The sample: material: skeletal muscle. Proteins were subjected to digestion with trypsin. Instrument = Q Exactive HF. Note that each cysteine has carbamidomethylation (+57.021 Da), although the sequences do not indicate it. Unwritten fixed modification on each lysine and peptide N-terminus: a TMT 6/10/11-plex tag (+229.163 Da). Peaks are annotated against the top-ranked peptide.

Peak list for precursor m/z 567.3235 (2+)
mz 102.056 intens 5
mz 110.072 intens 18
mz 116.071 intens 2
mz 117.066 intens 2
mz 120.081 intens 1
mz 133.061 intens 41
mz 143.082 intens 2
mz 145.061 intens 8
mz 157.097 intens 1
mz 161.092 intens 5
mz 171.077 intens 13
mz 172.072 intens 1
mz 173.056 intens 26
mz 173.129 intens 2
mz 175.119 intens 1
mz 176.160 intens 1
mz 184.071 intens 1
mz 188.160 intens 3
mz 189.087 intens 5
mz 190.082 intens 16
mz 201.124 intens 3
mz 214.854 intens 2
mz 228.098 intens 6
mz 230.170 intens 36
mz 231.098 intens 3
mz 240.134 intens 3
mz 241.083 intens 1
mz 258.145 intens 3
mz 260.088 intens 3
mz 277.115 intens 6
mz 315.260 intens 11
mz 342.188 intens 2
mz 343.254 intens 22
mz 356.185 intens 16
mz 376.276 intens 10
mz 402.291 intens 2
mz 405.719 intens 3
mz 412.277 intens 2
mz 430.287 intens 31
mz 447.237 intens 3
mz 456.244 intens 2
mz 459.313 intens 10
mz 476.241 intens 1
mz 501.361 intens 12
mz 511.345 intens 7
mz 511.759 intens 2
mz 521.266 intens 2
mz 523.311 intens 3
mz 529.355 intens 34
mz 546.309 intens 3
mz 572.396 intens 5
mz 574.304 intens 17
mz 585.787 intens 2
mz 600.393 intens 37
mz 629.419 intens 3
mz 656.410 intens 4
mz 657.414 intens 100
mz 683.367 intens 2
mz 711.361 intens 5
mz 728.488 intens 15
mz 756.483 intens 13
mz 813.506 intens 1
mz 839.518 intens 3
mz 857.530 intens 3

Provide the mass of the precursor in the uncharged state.
With 1.00728 as the proton mass, (m/z − 1.00728) × 2 = 1132.632 Da.

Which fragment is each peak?
y1 +N (133.061); y2 +G (190.082); y3 +S (277.115); b1 +I (343.254); b2 +S (430.287); b3 +V (529.355); b4 +A (600.393); b5 +G (657.414); b6 +V (756.483); b7 +T (857.530); y2-H2O (172.072); y2-NH3 (173.056); y3-NH3 (260.088); b2-H2O (412.277); b3-H2O (511.345); b7-H2O (839.518); a1 (315.260); a2 (402.291); a3 (501.361); a4 (572.396); a5 (629.419); a6 (728.488); int SG-CO (117.066); int SG (145.061); int GV (157.097); int TS-CO (161.092); int TS-H2O (171.077); int VT-CO (173.129); int TS (189.087); int VT (201.124); int SVA-H2O (240.134); int SVA (258.145); cleaved tag (230.170)

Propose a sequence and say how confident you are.
ISVAGVTSGN 0.99

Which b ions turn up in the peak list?
b1, b2, b3, b4, b5, b6 and b7.